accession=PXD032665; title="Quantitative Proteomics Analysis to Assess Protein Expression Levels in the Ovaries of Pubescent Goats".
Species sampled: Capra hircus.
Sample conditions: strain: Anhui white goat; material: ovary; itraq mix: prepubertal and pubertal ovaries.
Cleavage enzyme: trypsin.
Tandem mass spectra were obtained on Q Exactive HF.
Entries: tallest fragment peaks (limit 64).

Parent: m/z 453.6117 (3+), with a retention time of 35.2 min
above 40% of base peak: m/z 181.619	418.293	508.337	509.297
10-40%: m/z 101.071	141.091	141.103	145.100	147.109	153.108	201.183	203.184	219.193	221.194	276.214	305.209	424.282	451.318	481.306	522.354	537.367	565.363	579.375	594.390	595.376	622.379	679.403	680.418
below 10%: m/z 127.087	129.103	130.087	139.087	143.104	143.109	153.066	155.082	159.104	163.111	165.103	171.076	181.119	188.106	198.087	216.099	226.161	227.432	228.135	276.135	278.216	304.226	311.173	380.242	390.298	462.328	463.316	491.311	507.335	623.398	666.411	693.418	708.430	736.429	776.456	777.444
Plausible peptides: {"(itraq8)-IFQASGK(itraq8)": "almost certain, 98%"}
Modifications: an iTRAQ 8-plex tag on the N-terminus and an iTRAQ 8-plex tag on K7
Formula: C48[13C]14H103N15[15N]2O16
Calculated monoisotopic mass: 1357.8179 Da
Precursor error: -3.4 ppm
Cleavages seen: 6 of 6
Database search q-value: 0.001
Neutral mass: 1357.813 Da
Order not fixed by the main ion series: none
Labelled peaks:
ion	m/z
y1	451.318
y1^2+	226.161
y2	508.337
y3	595.376
y4	666.411
b1	418.293
b2	565.363
b3	693.418
y2-NH3	491.311
y5-H2O	776.456
y5-NH3	777.444
a1	390.298
a2	537.367
internal ASG-H2O	198.087
internal ASG	216.099
immonium Q	101.071
whole tag	305.209